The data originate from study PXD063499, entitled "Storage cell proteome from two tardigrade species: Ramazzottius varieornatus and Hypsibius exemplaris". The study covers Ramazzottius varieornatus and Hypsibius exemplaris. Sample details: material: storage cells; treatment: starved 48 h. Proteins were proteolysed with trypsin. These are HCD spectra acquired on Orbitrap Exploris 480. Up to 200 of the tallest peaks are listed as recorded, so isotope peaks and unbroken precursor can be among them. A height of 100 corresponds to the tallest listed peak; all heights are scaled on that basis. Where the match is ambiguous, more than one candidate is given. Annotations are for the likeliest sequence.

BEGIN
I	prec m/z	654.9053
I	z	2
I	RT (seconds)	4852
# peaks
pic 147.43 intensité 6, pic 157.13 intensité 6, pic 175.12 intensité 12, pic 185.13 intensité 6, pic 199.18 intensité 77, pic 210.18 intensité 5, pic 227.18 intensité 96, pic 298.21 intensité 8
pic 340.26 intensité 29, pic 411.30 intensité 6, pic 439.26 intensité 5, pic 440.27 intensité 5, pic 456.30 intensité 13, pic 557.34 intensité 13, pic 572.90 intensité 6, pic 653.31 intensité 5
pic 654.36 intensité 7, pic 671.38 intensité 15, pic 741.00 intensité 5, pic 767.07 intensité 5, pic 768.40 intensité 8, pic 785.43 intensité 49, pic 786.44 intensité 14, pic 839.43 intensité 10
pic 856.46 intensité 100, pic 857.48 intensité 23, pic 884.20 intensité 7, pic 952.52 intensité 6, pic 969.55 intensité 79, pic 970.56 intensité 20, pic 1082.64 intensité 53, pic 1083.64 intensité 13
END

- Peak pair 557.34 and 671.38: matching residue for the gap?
  Measured gap 114.04 versus residue mass 114.04: a match to asparagine (N).

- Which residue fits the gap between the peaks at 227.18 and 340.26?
  The spacing comes out at 113.08. That corresponds to leucine or isoleucine (L/I), residue mass 113.08.

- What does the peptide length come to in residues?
  It contains 12 residues.

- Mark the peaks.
  175.12 y1 +R, 456.30 y4 +PAL, 557.34 y5 +T, 671.38 y6 +N, 785.43 y7 +N, 856.46 y8 +A, 969.55 y9 +L, 1082.64 y10 +I, 227.18 b2 +LI, 340.26 b3 +I, 439.26 y4-NH3, 768.40 y7-NH3, 839.43 y8-NH3, 952.52 y9-NH3, 199.18 a2, 157.13 int(LA-CO), 185.13 int(LA), 298.21 int(ILA), 411.30 int(IILA), 786.44 y7 13C, 970.56 y9 13C, 1083.64 y10 13C

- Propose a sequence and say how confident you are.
  LIILANNTPALR (very strong)

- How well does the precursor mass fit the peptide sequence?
  That is an error of +2.7 ppm, since the calculated m/z is 654.9035.